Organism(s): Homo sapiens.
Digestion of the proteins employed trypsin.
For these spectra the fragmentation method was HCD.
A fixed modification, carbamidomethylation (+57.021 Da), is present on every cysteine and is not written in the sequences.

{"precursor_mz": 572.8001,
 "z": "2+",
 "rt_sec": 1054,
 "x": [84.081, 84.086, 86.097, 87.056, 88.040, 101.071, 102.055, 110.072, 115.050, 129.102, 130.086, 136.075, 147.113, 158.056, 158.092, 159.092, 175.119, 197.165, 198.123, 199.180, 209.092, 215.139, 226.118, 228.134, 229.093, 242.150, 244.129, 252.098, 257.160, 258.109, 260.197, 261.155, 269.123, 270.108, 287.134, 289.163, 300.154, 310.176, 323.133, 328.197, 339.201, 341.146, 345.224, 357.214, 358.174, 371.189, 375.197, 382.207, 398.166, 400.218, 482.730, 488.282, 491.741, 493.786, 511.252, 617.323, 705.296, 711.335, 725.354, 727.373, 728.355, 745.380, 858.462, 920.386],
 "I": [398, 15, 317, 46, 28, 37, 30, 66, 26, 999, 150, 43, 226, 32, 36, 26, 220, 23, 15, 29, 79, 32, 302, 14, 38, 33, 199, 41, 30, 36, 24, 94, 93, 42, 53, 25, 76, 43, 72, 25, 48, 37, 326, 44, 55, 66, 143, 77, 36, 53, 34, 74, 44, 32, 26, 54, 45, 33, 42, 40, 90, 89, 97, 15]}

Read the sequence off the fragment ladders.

Converting the precursor at m/z 572.8001 (2+) to neutral mass gives 1143.586 Da.

Series: y; read from: C-terminus; start: water plus a proton (19.018):
y1 147.113: +128.095 = K
y2 261.155: +114.042 = N
y3 375.197: +114.042 = N
y4 488.282: +113.085 = L/I
y5 617.323: +129.041 = E
y6 745.380: +128.057 = Q
y7 858.462: +113.082 = L/I
Last y -> MH+ (whole peptide): 286.13 = a gap, not read here

b series, N-terminal end first, starting from the mass of a proton (1.007):
b 287.134: +286.127 = a gap, not read here
b 400.218: +113.084 = L/I

These steps get as far as [286.127]LQELNNK, leaving the gaps open. L is written for L/I.

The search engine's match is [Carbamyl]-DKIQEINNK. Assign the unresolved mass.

286.127 = [Carbamyl]-DK (calculated 286.128)
Calculated mass 1143.588 Da; observed 1143.586 Da.

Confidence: 99%
Annotated peaks: 84.08: Imm-K-NH3 | 86.10: Imm-L/I | 87.06: Imm-N | 88.04: Imm-D | 101.07: Imm-Q | 102.06: Imm-E | 129.10: y1-H2O+ | 130.09: y1-NH3+ | 147.11: y1+ | 244.13: y2-NH3+ | 261.16: y2+ | 269.12: b2-H2O+ | 270.11: b2-NH3+ | 287.13: b2+ | 358.17: y3-NH3+ | 371.19: int IQE | 375.20: y3+ | 382.21: b3-H2O+ | 400.22: b3+ | 488.28: y4+ | 493.79: y8++ | 511.25: b4-NH3+ | 617.32: y5+ | 727.37: y6-H2O+ | 728.36: y6-NH3+ | 745.38: y6+ | 858.46: y7+